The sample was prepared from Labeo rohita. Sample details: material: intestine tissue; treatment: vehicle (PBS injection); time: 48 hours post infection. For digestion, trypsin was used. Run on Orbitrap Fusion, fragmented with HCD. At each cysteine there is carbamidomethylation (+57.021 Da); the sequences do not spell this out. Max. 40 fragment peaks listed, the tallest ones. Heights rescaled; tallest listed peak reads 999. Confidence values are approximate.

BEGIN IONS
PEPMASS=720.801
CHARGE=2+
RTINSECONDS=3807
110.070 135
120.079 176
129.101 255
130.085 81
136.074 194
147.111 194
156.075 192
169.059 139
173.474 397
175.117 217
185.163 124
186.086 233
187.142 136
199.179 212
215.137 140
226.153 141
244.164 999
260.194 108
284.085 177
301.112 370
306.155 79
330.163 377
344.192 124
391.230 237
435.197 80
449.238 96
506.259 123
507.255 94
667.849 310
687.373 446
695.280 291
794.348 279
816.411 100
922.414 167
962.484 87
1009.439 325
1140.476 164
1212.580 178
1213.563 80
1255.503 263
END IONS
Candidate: GQDMSQVMEEMR, near certain, 99%
PTMs: none
Formula: C55H93N17O22S3
Matched intensity: 33%
Backbone bonds with an ion: 9 of 11
Neutral mass: 1439.587 Da
Order not fixed by the main ion series: G1-Q2, M8-E9
Peak assignments:
- b2-17, 169.059
- y1, 175.117
- b2, 186.086
- b3-17, 284.085
- b3, 301.112
- y2, 306.155
- y3, 435.197
- y5, 695.280
- y6, 794.348
- y7, 922.414
- y8, 1009.439
- y9, 1140.476
- y10, 1255.503